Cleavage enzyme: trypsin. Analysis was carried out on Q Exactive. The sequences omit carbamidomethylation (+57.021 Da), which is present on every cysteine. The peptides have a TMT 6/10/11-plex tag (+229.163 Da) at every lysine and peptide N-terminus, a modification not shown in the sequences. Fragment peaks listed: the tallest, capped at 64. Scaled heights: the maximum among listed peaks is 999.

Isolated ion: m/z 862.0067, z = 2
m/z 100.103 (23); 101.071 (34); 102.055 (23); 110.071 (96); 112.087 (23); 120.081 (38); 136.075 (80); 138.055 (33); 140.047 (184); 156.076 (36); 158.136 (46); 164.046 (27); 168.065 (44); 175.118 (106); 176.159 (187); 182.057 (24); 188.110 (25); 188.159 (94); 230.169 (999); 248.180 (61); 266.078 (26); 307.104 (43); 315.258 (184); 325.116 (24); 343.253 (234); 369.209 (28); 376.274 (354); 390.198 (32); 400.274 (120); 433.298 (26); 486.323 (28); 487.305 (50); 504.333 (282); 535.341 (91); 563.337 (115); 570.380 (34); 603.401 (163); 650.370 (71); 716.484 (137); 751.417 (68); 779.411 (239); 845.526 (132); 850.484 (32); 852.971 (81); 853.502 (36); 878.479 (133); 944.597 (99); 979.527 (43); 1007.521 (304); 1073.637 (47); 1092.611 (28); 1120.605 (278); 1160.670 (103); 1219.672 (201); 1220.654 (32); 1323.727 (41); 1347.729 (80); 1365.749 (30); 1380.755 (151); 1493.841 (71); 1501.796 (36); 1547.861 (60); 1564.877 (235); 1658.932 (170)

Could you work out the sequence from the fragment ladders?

For precursor m/z 862.0067 and charge 2+: neutral mass 1721.999 Da.

y ladder, read from the C-terminal end, beginning with water plus a proton (19.018):
y1 376.274: +357.256 = K(+229.16)
y2 504.333: +128.059 = Q
y3 603.401: +99.068 = V
y4 716.484: +113.083 = L/I
y5 845.526: +129.042 = E
y6 944.597: +99.071 = V
y7 1073.637: +129.040 = E
y8 1160.670: +87.033 = S
y9 1323.727: +163.057 = Y
y10 1380.755: +57.028 = G
Gap from the last y ion to MH+: 342.25 = L/I with the terminal +229.16

b fragments, read from the N-terminus, starting with one proton (1.007):
b1 343.253: +342.246 = L/I with the terminal +229.16
b2 400.274: +57.021 = G
b3 563.337: +163.063 = Y
b4 650.370: +87.033 = S
b5 779.411: +129.041 = E
b6 878.479: +99.068 = V
b7 1007.521: +129.042 = E
b8 1120.605: +113.084 = L/I
b9 1219.672: +99.067 = V
b10 1347.729: +128.057 = Q
What is left from the last b ion to MH+ less water: 357.27 = K(+229.16)

Match = LGYSEVELVQK, mass (calc.) = 1721.997 Da. The masses do not tell L from I, so that choice is not read from the ladders.

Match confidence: very high
What each peak is: 101.071 (imm Q) | 102.055 (imm E) | 136.075 (imm Y) | 230.169 (whole tag) | 315.258 (a1) | 343.253 (b1) | 376.274 (y1) | 400.274 (b2) | 486.323 (y2-H2O) | 487.305 (y2-NH3) | 504.333 (y2) | 535.341 (a3) | 563.337 (b3) | 603.401 (y3) | 650.370 (b4) | 716.484 (y4) | 751.417 (a5) | 779.411 (b5) | 845.526 (y5) | 850.484 (a6) | 878.479 (b6) | 944.597 (y6) | 979.527 (a7) | 1007.521 (b7) | 1073.637 (y7) | 1092.611 (a8) | 1120.605 (b8) | 1160.670 (y8) | 1219.672 (b9) | 1323.727 (y9) | 1347.729 (b10) | 1380.755 (y10)